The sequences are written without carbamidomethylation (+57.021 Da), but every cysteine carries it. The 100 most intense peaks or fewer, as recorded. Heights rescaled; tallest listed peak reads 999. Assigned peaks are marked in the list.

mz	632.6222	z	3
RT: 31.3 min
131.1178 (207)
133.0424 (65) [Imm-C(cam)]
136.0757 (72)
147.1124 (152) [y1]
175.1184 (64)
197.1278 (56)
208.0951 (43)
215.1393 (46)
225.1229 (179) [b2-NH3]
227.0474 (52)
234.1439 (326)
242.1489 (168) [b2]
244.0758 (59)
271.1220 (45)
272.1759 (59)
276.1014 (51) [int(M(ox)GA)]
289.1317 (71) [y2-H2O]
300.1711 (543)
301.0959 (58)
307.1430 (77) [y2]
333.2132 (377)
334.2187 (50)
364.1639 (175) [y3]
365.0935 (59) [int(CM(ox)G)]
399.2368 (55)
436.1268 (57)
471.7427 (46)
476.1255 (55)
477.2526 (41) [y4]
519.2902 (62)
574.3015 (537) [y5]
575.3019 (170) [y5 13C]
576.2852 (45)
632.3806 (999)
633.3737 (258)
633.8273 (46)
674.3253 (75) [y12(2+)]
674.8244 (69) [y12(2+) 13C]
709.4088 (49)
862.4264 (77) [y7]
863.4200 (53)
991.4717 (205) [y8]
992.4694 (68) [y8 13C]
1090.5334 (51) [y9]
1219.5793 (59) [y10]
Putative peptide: LQCM(ox)GAEVECKPIGCK - 99%
Modified residues: oxidation on M4 | Theoretical neutral mass: 1894.8409 Da | Error: +2.0 ppm | Share of listed intensity explained: 38% | Backbone bonds with an ion: 11 of 15 | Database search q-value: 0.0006 | Species: Dreissena polymorpha | Measured neutral mass: 1894.845 Da | Residues the ladder does not order: L1-Q2, C3-M4, G5-A6, C10-K11

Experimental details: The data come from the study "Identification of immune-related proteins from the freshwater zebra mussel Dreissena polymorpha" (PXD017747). Material from Dreissena polymorpha was analysed. Protein digestion was performed with trypsin. The experiment used Q Exactive HF as its mass spectrometer.